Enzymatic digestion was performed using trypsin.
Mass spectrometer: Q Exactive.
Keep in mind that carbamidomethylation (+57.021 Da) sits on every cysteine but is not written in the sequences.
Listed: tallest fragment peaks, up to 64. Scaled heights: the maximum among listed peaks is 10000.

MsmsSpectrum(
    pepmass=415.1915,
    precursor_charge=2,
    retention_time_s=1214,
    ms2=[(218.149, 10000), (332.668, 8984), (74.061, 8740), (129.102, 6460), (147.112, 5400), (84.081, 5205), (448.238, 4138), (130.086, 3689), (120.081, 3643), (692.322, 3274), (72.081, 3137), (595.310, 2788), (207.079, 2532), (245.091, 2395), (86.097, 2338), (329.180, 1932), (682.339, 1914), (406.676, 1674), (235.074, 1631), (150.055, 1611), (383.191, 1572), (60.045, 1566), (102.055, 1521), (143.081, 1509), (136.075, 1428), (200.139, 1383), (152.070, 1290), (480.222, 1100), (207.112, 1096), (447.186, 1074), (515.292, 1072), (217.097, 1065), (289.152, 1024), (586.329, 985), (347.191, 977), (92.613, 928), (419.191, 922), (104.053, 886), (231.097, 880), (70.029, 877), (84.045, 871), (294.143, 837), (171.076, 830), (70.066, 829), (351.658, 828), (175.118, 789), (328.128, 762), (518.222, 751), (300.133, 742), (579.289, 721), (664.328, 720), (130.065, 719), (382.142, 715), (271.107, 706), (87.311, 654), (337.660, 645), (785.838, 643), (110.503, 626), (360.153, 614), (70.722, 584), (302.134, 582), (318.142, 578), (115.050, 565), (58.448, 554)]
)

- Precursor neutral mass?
  The expression (m/z − 1.00728) × 2 evaluates to 828.368 Da.

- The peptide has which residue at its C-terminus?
  K, that is, lysine.

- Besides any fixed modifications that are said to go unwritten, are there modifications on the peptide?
  Yes. Mods: oxidation on M1.

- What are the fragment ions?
  60.045 (imm S), 74.061 (imm T), 84.045 (imm E-H2O), 84.081 (imm K-NH3), 102.055 (imm E), 104.053 (imm M), 120.081 (imm F), 129.102 (y1-H2O), 130.086 (y1-NH3), 147.112 (y1), 171.076 (b2-CH4SO), 200.139 (y2-H2O), 207.079 (a2), 218.149 (y2), 231.097 (int. TE), 235.074 (b2), 289.152 (y5-H2O²⁺), 302.134 (int. TEA), 318.142 (b3-CH4SO), 329.180 (y3-H2O), 332.668 (y6-H2O²⁺), 347.191 (y3), 382.142 (b3), 383.191 (precursor-CH4SO²⁺), 406.676 (precursor-NH3²⁺), 419.191 (b4-CH4SO), 448.238 (y4), 595.310 (y5), 664.328 (y6-H2O), 682.339 (y6)

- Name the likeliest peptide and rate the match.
  M(+15.99)SFTEAK
Posterior probability: 99%

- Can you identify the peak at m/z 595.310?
  m/z 595.310 corresponds to y5, i.e. the last 5 residues (FTEAK), charge 1+.

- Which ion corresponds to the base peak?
  m/z 218.149 is assigned as y2, that is, the last 2 residues (AK), charge 1+.